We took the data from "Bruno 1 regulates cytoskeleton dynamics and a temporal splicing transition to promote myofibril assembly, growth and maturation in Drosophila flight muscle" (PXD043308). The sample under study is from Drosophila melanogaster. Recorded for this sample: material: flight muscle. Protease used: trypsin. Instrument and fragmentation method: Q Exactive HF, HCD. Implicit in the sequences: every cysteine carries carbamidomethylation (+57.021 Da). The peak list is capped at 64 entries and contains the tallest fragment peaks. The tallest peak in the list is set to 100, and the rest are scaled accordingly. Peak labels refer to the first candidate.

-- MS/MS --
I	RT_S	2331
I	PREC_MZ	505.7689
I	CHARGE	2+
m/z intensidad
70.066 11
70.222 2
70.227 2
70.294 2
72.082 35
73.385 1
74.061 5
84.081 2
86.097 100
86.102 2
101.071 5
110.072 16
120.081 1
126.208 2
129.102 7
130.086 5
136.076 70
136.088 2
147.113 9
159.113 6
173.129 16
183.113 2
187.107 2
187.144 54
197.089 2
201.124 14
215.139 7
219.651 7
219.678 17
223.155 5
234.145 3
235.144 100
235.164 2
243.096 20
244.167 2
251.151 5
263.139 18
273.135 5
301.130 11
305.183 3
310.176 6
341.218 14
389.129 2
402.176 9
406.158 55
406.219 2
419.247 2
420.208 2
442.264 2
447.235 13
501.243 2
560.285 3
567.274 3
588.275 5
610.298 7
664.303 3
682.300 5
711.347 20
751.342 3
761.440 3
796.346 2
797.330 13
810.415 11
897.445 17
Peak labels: 147.113 (y1), 310.176 (y2), 447.235 (y3), 610.298 (y4), 711.347 (y5), 810.415 (y6), 897.445 (y7), 201.124 (b2), 129.102 (y1-H2O), 130.086 (y1-NH3), 183.113 (b2-H2O), 173.129 (a2), 159.113 (int SV-CO), 187.107 (int SV), 273.135 (int YH-CO), 301.130 (int YH), 402.176 (int TYH), 501.243 (int VTYH), 72.082 (imm V), 74.061 (imm T), 84.081 (imm K-NH3), 86.097 (imm L/I), 110.072 (imm H), 136.076 (imm Y)
Proposed sequence: ISVTYHYK
Estimated probability: 99%
Elemental formula: C48H71N11O13
Precursor error: -0.0 ppm
Cleavages seen: 7 of 7
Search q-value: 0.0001
Species: Drosophila melanogaster
Neutral mass: 1009.523 Da
Order not shown by the fragments: none